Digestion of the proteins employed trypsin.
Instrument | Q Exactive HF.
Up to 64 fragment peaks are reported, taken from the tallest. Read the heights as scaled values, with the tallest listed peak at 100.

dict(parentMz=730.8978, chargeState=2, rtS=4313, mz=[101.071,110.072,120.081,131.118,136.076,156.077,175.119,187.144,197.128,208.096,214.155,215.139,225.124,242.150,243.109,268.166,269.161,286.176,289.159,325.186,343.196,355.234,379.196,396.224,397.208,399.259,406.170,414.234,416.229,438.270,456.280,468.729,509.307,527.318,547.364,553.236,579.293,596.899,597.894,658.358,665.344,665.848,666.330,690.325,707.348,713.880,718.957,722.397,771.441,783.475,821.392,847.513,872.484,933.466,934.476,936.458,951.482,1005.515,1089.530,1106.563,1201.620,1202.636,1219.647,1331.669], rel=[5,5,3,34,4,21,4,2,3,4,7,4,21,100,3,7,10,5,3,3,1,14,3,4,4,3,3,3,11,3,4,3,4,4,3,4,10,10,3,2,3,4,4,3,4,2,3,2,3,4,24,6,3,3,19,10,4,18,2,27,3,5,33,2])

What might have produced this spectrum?
LQLTAINQYFLH [0.99]

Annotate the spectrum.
{"y1": 156.077, "y2": 269.161, "y3": 416.229, "y4": 579.293, "y5": 707.348, "y6": 821.392, "y7": 934.476, "y8": 1005.515, "y9": 1106.563, "y10": 1219.647, "b2": 242.150, "b3": 355.234, "b4": 456.280, "b5": 527.318, "y5-NH3": 690.325, "y9-NH3": 1089.530, "y11-NH3++": 665.848, "b2-NH3": 225.124, "b4-H2O": 438.270, "b5-H2O": 509.307, "a2": 214.155, "int. LT-CO": 187.144, "int. LT-H2O": 197.128, "int. LT": 215.139, "int. NQ": 243.109, "int. LTA-H2O": 268.166, "int. LTA": 286.176, "int. QLT-H2O": 325.186, "int. QLT": 343.196, "int. LTAI": 399.259, "int. NQY": 406.170, "int. QLTA": 414.234, "imm. Q": 101.071, "imm. H": 110.072, "imm. F": 120.081, "imm. Y": 136.076}

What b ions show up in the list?
b2, b3, b4 and b5.